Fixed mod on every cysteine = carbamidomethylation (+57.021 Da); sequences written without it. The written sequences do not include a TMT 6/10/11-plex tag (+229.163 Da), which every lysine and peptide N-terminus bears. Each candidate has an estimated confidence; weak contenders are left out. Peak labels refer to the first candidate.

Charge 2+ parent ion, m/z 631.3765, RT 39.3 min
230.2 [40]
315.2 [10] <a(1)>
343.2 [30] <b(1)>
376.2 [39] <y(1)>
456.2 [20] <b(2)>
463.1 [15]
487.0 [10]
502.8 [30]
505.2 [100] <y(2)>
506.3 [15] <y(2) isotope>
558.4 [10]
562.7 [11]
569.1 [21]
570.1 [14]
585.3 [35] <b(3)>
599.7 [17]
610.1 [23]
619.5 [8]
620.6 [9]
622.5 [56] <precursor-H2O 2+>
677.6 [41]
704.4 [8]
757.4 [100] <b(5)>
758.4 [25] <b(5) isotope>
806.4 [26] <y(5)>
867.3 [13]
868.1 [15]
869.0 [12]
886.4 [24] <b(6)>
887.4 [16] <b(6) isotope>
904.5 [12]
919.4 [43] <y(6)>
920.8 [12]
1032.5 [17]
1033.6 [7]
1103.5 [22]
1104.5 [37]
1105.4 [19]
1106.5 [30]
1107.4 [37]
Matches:
  LLEGDEK [99%]
PTMs: only the fixed ones | Elemental formula: C50[13C]8H98N10[15N]2O18 | Theoretical neutral mass: 1260.7331 Da | Error: +4.2 ppm | Backbone bonds with an ion: 5 of 6 | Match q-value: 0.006 | Measured neutral mass: 1260.738 Da

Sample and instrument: Organisms in this study: Homo sapiens and Mus musculus. The protease used was trypsin. Fragmentation was carried out by CID. Fragment masses are of low resolution, good to about 0.5 m/z.